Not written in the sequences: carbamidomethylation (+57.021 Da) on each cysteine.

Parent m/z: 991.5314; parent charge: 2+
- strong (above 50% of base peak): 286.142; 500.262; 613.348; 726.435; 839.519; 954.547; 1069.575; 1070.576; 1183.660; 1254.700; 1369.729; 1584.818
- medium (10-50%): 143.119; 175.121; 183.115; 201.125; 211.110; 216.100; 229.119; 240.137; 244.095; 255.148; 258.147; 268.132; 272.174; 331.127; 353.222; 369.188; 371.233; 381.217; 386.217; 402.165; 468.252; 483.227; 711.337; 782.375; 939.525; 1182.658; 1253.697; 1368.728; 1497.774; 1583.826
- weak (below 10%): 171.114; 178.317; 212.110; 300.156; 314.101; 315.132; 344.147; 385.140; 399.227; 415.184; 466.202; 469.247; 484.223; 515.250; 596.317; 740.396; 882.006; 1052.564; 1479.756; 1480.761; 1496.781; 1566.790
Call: EVGISQDAIDDILINNPR
Est. probability: 0.90
Modifications: none
Formula: C84H140N24O31
Error: +18.5 ppm
Bond coverage: 16 of 17
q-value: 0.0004
Interpreted peaks: 175.121 y1, 272.174 y2, 386.217 y3, 500.262 y4, 613.348 y5, 726.435 y6, 839.519 y7, 954.547 y8, 1069.575 y9, 1182.658 y10, 1253.697 y11, 1368.728 y12, 1496.781 y13, 1583.826 y14, 229.119 b2, 286.142 b3, 399.227 b4, 255.148 y2-NH3, 369.188 y3-NH3, 596.317 y5-NH3, 1479.756 y13-NH3, 1566.790 y14-NH3, 211.110 b2-H2O, 268.132 b3-H2O, 381.217 b4-H2O, 468.252 b5-H2O, 711.337 b7-H2O, 782.375 b8-H2O, 201.125 a2, 258.147 a3, 371.233 a4, 143.119 GI-CO internal, 171.114 GI internal, 216.100 SQ internal, 244.095 QD internal, 300.156 DAI internal, 315.132 QDA internal, 331.127 SQD internal, 344.147 IDD internal, 402.165 SQDA internal, 415.184 DAID internal, 212.110 b2-H2O M+1, 1070.576 y9 M+1, 1183.660 y10 M+1, 1480.761 y13-NH3 M+1

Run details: The digesting enzyme was trypsin. The measurements used Orbitrap Fusion Lumos as the mass spectrometer and HCD for fragmentation.